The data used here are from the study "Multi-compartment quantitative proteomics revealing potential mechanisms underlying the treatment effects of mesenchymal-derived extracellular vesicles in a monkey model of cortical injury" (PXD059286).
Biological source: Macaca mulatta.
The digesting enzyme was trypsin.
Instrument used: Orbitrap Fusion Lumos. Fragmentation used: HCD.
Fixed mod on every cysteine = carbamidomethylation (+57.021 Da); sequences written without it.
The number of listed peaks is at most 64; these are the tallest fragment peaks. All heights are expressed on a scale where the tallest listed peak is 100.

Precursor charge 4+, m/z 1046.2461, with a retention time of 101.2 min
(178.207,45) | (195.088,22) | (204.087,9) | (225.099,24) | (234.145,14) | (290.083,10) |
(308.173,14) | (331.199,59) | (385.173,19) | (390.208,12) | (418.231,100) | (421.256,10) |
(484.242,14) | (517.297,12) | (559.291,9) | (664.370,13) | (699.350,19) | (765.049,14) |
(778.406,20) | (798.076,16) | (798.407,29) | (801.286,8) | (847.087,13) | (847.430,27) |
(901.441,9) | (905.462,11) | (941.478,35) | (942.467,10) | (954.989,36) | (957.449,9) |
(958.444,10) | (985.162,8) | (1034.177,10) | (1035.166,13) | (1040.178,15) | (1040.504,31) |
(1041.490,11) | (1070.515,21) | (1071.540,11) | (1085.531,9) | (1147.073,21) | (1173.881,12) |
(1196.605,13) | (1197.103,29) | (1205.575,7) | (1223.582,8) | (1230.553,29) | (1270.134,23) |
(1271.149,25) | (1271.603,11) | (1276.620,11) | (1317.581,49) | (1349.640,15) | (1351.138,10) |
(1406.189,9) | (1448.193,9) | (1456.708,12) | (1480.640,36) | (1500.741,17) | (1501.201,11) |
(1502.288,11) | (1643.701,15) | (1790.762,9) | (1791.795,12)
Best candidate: HGILYDEEKHKPFSQVPTGEVFYYSCEYNFVSPSK
Assignment confidence: 0.99
Modifications: only the fixed ones
Calculated mass: 4180.9517 Da
Cleavages seen: 22 of 34
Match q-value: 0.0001
Precursor neutral mass: 4180.955 Da
Residues whose order the peaks leave open: H1-G2, Y5-D6, H10-Q15, P17-E20, S34-K35
Peaks accounted for:
195.088  b2
234.145  y2
290.083  internal CE
308.173  b3
331.199  y3
385.173  internal PTGE
418.231  y4
421.256  b4
484.242  internal PTGEV
517.297  y5
559.291  internal PFSQV
664.370  y6
699.350  b6
765.049  b20 3+
778.406  y7
798.076  b21 3+
798.407  b21 3+ isotope
847.087  b22 3+
901.441  b23 3+
905.462  b15 2+
941.478  y8
954.989  b16 2+
957.449  b8
958.444  b8 isotope
1070.515  y9
1085.531  b9
1147.073  b20 2+
1196.605  b21 2+
1197.103  b21 2+ isotope
1205.575  b10-NH3
1230.553  y10
1270.134  b22 2+
1317.581  y11
1480.640  y12
1643.701  y13
1790.762  y14